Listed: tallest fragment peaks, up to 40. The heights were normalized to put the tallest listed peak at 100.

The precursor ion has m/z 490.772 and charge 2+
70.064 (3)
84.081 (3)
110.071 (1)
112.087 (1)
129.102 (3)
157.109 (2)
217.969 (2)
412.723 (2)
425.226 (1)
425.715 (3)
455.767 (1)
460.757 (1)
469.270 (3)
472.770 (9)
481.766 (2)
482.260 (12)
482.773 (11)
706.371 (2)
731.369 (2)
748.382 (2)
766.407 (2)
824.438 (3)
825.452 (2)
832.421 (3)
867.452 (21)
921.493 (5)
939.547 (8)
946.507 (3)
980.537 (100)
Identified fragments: parent at 980.537, parent-NH3^2 at 482.260, Imm-P at 70.064, y7 at 824.438, b7-NH3 at 832.421, b6-NH3 at 731.369, parent-H2O^2 at 481.766, b6 at 748.382, y7^2 at 412.723, Imm-H at 110.071, Imm-R-NH3 at 112.087, b7^2 at 425.226
Best candidate: RPNSHRTL, fairly confident, 90%
Mods: none
Theoretical neutral mass: 979.5312 Da
Cleavages seen: 3 of 7
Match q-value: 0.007
Protein's organism: Homo sapiens
Observed mass: 979.529 Da

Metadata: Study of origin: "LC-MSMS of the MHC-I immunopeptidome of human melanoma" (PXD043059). The sample originates from Homo sapiens. Sample conditions: extract: MHC class I immunoprecipitated peptides. The experiment did not involve protease digestion of the sample. Instrument of acquisition: orbitrap.